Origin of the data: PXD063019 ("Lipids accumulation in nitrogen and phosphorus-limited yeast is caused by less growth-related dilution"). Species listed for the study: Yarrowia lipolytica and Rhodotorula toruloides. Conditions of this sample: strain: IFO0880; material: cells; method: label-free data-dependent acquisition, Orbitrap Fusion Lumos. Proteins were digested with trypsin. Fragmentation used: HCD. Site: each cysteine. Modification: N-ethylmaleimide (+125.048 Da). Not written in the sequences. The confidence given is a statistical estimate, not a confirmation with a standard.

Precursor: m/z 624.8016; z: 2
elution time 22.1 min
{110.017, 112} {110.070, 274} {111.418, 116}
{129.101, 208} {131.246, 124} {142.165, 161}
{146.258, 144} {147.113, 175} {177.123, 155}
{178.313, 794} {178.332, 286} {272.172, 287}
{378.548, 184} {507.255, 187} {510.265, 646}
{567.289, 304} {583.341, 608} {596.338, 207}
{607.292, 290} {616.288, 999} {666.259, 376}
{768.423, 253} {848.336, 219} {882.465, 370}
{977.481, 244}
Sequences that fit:
1) DNHNNAPPELK, probability 99%
Modified residues: none
Elemental formula: C52H81N17O19
Intensity explained: 55%
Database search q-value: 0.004
Observed mass: 1247.589 Da
Residues whose order the peaks leave open: N5-A6, P7-L10
Labelled peaks:
147.11: y1 +K
583.34: y5
768.42: y7 +NA
882.47: y8 +N
510.27: y9^2 +H
567.29: y10^2 +N
666.26: b6
129.10: y1-H2O
616.29: precursor-NH3^2
110.07: imm. H